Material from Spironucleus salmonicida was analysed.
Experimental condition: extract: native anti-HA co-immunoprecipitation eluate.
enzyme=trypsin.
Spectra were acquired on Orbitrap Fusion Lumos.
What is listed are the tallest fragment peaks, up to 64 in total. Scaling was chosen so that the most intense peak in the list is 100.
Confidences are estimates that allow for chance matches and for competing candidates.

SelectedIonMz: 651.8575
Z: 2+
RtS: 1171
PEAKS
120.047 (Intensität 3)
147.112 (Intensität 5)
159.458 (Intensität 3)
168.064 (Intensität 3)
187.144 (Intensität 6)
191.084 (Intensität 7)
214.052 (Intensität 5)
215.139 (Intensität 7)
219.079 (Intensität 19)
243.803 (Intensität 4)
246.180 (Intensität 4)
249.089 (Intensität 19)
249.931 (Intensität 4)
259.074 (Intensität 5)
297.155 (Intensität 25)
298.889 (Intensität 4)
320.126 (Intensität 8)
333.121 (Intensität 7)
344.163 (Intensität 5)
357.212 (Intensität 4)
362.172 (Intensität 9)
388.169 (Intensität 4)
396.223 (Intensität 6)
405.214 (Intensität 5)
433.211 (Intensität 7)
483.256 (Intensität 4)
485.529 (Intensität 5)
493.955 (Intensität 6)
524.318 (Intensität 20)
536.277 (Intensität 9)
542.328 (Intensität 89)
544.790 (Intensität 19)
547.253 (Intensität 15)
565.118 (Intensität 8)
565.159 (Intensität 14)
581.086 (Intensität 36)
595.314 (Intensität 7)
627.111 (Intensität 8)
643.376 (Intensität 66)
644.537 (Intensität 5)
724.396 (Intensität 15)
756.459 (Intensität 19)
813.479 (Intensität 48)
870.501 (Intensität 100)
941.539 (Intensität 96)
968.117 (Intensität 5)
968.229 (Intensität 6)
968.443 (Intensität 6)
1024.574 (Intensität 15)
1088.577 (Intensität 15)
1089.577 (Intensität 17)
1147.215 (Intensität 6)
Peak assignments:
- y1 +K, 147.112
- y2 +V, 246.180
- y5 +PAQ, 542.328
- y6 +T, 643.376
- y7 +I, 756.459
- y8 +G, 813.479
- y9 +G, 870.501
- y10 +A, 941.539
- y11 +M(+15.99), 1088.577
- y11²⁺, 544.790
- y12²⁺ +T, 595.314
- b2 +IT, 215.139
- b3 +M(+15.99), 362.172
- b4 +A, 433.211
- b6 +GG, 547.253
- y3-NH3, 357.212
- y11-CH4SO, 1024.574
- y11-NH3²⁺, 536.277
- b3-H2O, 344.163
- b6-CH4SO, 483.256
- a2, 187.144
- a4, 405.214
- int(M(+15.99)A-CO), 191.084
- int(M(+15.99)A), 219.079
- int(TM(+15.99)), 249.089
- int(PAQ), 297.155
- int(TM(+15.99)A), 320.126
- int(M(+15.99)AGG), 333.121
- int(PAQV), 396.223
- y11 isotope, 1089.577
Possible peptides: {"ITM(+15.99)AGGITPAQVK": "high, 99%"}
Calculated monoisotopic mass: 1301.7013 Da | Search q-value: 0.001 | From protein: Uncharacterized protein (SS50377_10936, V6LW96) | Species: Spironucleus salmonicida | Measured neutral mass: 1301.700 Da